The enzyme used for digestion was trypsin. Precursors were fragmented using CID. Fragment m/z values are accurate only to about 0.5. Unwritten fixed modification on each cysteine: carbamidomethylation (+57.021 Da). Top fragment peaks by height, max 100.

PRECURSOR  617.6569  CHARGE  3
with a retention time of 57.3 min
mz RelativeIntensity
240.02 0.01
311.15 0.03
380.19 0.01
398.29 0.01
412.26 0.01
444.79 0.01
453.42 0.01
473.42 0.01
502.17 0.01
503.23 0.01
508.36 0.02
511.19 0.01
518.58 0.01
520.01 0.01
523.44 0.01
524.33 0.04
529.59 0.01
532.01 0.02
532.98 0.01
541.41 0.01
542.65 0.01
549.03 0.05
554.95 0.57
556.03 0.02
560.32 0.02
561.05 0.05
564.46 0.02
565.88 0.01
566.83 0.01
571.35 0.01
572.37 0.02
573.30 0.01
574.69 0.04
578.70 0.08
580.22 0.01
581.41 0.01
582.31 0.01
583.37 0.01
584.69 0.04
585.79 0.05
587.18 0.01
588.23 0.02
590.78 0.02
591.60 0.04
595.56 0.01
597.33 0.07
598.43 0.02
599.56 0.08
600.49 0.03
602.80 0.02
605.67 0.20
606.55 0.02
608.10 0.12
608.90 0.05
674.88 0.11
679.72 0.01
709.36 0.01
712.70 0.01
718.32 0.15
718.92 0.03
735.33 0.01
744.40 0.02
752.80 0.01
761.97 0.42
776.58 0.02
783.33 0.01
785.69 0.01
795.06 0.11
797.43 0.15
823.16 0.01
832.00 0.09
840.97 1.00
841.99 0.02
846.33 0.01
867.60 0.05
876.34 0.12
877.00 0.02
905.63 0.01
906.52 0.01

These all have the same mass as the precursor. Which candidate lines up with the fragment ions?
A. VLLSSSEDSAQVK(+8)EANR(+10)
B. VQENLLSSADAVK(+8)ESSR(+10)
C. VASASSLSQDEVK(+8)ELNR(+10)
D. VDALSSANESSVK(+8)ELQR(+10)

C, i.e. VASASSLSQDEVK(+8)ELNR(+10). Matched b and y fragment ions: 4 for A, 2 for B, 14 for C and 4 for D.

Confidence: 99%
Peak assignments: 840.97 y15^2; 761.97 y13^2; 797.43 y14^2; 718.32 y12^2; 876.34 y16^2; 674.88 y11^2; 832.00 y15-H2O^2; 867.60 y16-H2O^2; 524.33 y4-NH3; 574.69 y9^2; 311.15 b4-H2O